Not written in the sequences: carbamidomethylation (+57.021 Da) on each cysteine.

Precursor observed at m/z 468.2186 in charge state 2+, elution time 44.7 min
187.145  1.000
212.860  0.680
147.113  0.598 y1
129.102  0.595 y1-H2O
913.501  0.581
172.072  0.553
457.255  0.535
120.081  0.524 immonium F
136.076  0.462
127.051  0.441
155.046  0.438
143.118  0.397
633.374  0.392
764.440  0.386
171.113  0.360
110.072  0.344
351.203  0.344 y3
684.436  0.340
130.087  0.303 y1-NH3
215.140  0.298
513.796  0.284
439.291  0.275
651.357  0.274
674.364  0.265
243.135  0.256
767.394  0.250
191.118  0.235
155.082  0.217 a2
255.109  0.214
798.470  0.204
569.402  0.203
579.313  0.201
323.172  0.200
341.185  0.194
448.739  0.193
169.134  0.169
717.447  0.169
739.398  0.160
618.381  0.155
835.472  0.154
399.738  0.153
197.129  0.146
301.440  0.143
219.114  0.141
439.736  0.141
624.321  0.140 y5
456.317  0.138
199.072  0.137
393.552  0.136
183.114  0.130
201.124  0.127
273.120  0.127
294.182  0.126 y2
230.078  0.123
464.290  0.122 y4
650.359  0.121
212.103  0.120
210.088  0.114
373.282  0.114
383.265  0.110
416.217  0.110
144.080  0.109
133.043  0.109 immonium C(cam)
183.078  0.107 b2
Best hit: (-17.03)-QAECLGFK
ID confidence: very likely
Other possibilities: n/a
Chemical formula: C41H62N10O13S
Monoisotopic mass: 934.4219 Da
Precursor mass error: +0.8 ppm
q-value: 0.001
Protein's organism: Danio rerio
Residues whose order the peaks leave open: Q1-A2

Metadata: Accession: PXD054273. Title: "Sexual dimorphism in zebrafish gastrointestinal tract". Biological source: Danio rerio. Sample details: material: gastrointestinal tract. enzyme=trypsin. Acquisition: HCD on Q Exactive HF.